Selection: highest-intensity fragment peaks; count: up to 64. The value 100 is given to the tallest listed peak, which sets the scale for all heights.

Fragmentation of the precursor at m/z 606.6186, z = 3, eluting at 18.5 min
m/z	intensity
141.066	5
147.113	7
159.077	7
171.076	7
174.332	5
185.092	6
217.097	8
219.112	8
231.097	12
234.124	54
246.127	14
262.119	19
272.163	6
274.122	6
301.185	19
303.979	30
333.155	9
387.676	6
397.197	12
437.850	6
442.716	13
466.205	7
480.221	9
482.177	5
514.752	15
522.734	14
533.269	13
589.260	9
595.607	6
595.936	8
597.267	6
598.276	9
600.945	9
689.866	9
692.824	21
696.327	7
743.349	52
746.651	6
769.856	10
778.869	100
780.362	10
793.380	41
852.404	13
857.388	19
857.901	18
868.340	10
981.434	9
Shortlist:
1) NFATTSHRNTEEEGPK (90%)
Monoisotopic mass: 1816.8340 Da
Mass error: -0.0 ppm
Cleavages seen: 6 of 15
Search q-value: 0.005
Peak identities:
147.11: y1
301.19: y3
692.82: y12++
743.35: y13++
778.87: y14++
852.40: y15++
262.12: b2
333.16: b3
769.86: y14-H2O++
234.12: a2
600.95: precursor-NH3+++
219.11: internal FA
231.10: internal TE

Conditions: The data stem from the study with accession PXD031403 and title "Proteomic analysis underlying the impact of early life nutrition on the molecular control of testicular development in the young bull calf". The sample is from Bos taurus. Sample details: material: testes parenchyma. enzyme=trypsin. Acquisition details: instrument Q Exactive, fragmentation HCD.